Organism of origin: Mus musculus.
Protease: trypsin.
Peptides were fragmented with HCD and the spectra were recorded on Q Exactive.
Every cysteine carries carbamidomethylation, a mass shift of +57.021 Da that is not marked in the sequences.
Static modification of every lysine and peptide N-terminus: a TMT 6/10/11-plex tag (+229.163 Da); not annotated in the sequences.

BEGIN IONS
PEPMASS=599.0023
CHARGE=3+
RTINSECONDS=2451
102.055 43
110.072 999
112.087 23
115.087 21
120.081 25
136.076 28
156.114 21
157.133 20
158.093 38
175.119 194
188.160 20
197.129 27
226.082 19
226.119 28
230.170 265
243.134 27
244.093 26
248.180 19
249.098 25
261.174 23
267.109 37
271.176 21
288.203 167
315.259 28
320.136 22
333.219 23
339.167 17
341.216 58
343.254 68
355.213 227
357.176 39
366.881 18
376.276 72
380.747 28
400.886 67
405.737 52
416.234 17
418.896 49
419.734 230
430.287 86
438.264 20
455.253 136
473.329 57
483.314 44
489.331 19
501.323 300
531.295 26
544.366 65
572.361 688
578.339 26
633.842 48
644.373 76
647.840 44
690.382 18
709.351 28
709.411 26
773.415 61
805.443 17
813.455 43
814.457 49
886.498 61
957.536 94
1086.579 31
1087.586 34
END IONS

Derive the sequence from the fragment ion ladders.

The precursor sits at m/z 599.0023 with charge 3+, so the neutral mass is 1793.985 Da.

The y-ion series, read from the C-terminus, with a start of 19.018 (water plus a proton):
y1 175.119: +156.101 = R
y2 288.203: +113.084 = L/I
y? 644.373: +356.170 = unidentified residues
y? 773.415: +129.042 = E
y? 886.498: +113.083 = L/I
y? 957.536: +71.038 = A
y? 1086.579: +129.043 = E
MH+ exceeds the last y ion by 708.41, corresponding to unidentified residues

Beginning at a proton (1.007), read the b ions from the N-terminus:
b1 343.254: +342.247 = L/I with the terminal +229.16
b2 430.287: +87.033 = S
b3 501.323: +71.036 = A
b4 572.361: +71.038 = A

b 572.361 plus y 1086.579 differs from the neutral mass plus two protons by 137.06 = H

So far the sequence reads LSAAHEALE<356.170>LR, with masses in place of the unread parts. Any L could be I.

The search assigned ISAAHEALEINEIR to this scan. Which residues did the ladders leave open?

356.170 = INE (calculated 356.170)
The peptide's calculated mass is 1793.984 Da.

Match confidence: 0.99
Fragment assignments:
| m/z | ion |
|---|---|
| 175.12 | y1 |
| 288.20 | y2 |
| 644.37 | y5 |
| 773.42 | y6 |
| 886.50 | y7 |
| 957.54 | y8 |
| 1086.58 | y9 |
| 647.84 | y11^2 |
| 343.25 | b1 |
| 430.29 | b2 |
| 501.32 | b3 |
| 572.36 | b4 |
| 355.21 | b5^2 |
| 419.73 | b6^2 |
| 455.25 | b7^2 |
| 158.09 | y1-17 |
| 271.18 | y2-17 |
| 483.31 | b3-18 |
| 315.26 | a1 |
| 473.33 | a3 |
| 544.37 | a4 |
| 226.08 | internal NE-18 |
| 243.13 | internal LE |
| 244.09 | internal NE |
| 249.10 | internal HE-18 |
| 267.11 | internal HE |
| 339.17 | internal EIN-18 |
| 357.18 | internal EIN |
| 102.06 | E immonium |
| 110.07 | H immonium |
| 112.09 | R-17 immonium |
| 230.17 | cleaved tag |
| 1087.59 | y9 M+1 |